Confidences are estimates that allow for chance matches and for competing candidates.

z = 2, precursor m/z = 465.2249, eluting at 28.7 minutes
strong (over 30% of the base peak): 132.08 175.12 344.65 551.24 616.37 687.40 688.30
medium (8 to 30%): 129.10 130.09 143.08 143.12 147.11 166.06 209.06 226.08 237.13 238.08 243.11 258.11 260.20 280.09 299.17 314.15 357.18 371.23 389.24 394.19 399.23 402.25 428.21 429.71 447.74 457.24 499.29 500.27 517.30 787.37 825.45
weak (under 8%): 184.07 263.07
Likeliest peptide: AAVHC(mmts)QVR
Confidence in the match: confident
Elemental formula: C37H64N14O10S2; Error: -2.0 ppm; Bonds covered: 6 of 7; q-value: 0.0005; Observed mass: 928.435 Da; Residues the ladder does not order: Q6-V7
Ions assigned:
b2	143.08
y1	175.12
internal VH	237.13
y5++	344.65
y6++	394.19
y3	402.25
y7++	429.71
y4	551.24
y5	688.30
y6	787.37

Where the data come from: This sample is of Marchantia polymorpha origin. Digestion: trypsin. Recorded with HCD fragmentation (instrument: Orbitrap Exploris 480).